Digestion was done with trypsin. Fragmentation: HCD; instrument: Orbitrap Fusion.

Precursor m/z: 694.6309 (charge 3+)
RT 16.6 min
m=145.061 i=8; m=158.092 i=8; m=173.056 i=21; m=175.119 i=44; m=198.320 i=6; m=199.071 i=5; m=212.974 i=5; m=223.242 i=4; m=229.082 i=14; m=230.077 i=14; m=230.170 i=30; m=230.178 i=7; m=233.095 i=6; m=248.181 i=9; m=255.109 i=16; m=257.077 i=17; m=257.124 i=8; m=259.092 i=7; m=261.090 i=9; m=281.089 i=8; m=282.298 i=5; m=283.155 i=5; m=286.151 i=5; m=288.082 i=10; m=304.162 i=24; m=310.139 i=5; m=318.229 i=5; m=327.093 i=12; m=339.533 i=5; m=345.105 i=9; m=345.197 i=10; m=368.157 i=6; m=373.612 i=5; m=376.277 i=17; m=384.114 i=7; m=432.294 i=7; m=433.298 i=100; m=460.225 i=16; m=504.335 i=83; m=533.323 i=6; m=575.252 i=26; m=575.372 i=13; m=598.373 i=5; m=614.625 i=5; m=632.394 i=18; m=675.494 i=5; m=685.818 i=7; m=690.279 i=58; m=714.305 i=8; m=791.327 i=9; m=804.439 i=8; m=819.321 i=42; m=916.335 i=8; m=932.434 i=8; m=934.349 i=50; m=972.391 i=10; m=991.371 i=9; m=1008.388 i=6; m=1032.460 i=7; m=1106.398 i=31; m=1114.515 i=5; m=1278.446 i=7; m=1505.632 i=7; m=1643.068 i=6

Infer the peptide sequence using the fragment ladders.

The precursor sits at m/z 694.6309 with charge 3+, so the neutral mass is 2080.871 Da.

y fragments, read from the C-terminus, starting with one water and one proton (19.018):
y1 376.277: +357.259 = K(+229.16)
y2 433.298: +57.021 = G
y3 504.335: +71.037 = A
y4 575.372: +71.037 = A
y5 632.394: +57.022 = G
y7 804.439: +172.045 = a gap consistent with D + G
Last y ion to MH+: 1277.44 = residues left unassigned

b ladder from the N-terminus, baseline proton = 1.007:
b1 345.197: +344.190 = D with the terminal +229.16
b2 460.225: +115.028 = D
b3 575.252: +115.027 = D
b4 690.279: +115.027 = D
b5 819.321: +129.042 = E
b6 934.349: +115.028 = D
b7 991.371: +57.022 = G
b8 1106.398: +115.027 = D
b10 1278.446: +172.048 = a gap consistent with D + G

These steps get as far as (tmt)-DDDDEDGD<gap 172.048><gap 172.045>GAAGK(tmt), leaving the gaps open.

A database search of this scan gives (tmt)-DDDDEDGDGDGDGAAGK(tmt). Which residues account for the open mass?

GD weighs 172.048, for the gap of 172.048.
GD weighs 172.048, for the gap of 172.045.
The peptide's calculated mass is 2080.871 Da.

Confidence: confident, 99%
Annotation:
ion	m/z
int DG-CO	145.06
int DG	173.06
int GDG	230.08
whole tag	230.17
int GAAG	257.12
int DGD	288.08
int DGDG	345.11
b1	345.20
y1	376.28
y2	433.30
b2	460.23
y3	504.34
b3	575.25
y4	575.37
y5	632.39
b4	690.28
a5	791.33
y7	804.44
b5	819.32
b6-H2O	916.34
b6	934.35
b7	991.37
b8	1106.40
b10	1278.45